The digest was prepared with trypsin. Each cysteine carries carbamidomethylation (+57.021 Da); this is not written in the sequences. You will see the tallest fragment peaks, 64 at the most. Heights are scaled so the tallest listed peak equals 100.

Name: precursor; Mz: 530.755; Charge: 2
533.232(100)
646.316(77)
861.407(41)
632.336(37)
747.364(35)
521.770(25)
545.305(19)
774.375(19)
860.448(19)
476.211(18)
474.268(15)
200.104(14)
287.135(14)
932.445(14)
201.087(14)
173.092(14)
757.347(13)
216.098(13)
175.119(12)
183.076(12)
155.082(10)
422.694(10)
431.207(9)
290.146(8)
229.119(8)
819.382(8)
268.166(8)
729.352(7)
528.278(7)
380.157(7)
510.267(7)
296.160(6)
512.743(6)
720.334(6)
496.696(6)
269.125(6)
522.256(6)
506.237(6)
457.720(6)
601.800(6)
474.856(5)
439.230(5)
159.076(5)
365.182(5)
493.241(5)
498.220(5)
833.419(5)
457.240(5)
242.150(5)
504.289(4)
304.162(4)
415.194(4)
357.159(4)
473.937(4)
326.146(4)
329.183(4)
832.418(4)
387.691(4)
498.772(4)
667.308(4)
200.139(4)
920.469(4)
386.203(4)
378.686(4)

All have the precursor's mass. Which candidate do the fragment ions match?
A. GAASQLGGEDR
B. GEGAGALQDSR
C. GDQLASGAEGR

Chosen: A (GAASQLGGEDR). Matched b and y ions: 14 for A, 1 for B and 1 for C.

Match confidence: 99%
Explained peaks: y5 533.232, y6 646.316, y8 861.407, y7 774.375, y4 476.211, b3 200.104, b4 287.135, y9 932.445, y7-NH3 757.347, int(SQ) 216.098, y1 175.119, y8-NH3++ 422.694, y8++ 431.207, y2 290.146, b6 528.278, b6-H2O 510.267, b4-H2O 269.125, y9-H2O++ 457.720, int(AS) 159.076, y10-H2O++ 493.241, int(QL) 242.150, b5 415.194, int(SQL) 329.183, y7++ 387.691, int(SQLG) 386.203, y7-H2O++ 378.686